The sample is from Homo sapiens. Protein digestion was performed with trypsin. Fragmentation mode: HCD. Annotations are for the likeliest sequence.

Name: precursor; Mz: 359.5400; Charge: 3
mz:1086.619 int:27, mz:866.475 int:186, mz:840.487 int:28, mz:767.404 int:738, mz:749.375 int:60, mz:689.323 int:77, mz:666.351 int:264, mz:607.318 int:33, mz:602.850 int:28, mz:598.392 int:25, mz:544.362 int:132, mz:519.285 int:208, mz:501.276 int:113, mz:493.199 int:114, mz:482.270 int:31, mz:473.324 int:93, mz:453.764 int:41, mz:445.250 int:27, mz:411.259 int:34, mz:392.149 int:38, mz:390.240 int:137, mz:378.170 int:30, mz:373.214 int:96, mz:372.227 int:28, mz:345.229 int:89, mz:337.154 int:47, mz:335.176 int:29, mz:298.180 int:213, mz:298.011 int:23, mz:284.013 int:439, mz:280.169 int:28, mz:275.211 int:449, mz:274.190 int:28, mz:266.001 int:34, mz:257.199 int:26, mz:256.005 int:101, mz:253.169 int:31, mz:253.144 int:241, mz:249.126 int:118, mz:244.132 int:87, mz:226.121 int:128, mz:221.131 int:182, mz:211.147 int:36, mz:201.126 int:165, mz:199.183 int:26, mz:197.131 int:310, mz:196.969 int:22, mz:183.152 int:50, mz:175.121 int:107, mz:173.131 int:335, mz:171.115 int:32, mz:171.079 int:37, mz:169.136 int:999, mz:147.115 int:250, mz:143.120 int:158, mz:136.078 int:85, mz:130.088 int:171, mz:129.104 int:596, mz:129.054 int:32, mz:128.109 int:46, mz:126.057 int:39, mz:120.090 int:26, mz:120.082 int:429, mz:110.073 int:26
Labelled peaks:
120.082 → imm(F)
129.104 → y(1)-H2O
130.088 → y(1)-NH3
147.115 → y(1)
183.152 → a(2)
211.147 → b(2)
257.199 → y(2)-H2O
275.211 → y(2)
280.169 → int PVT-H2O
298.180 → int PVT
372.227 → y(3)-H2O
373.214 → y(3)-NH3
378.170 → int TFE
390.240 → y(3)
392.149 → int FED
445.250 → int PVTF
482.270 → y(8)²⁺
493.199 → int TFED
501.276 → y(4)-H2O
519.285 → y(4)
666.351 → y(5)
689.323 → int PVTFED
767.404 → y(6)
866.475 → y(7)
What it could be: {"LPVTFEDKK": 0.99}
Mods: none
Formula: C50H81N11O15
Theoretical neutral mass: 1075.5914 Da
Explained intensity: 49%
Bonds covered: 8 of 8
From protein: Intersectin-1 (ITSN1, Q15811)
Protein positions: 346-354
Residues whose order the peaks leave open: none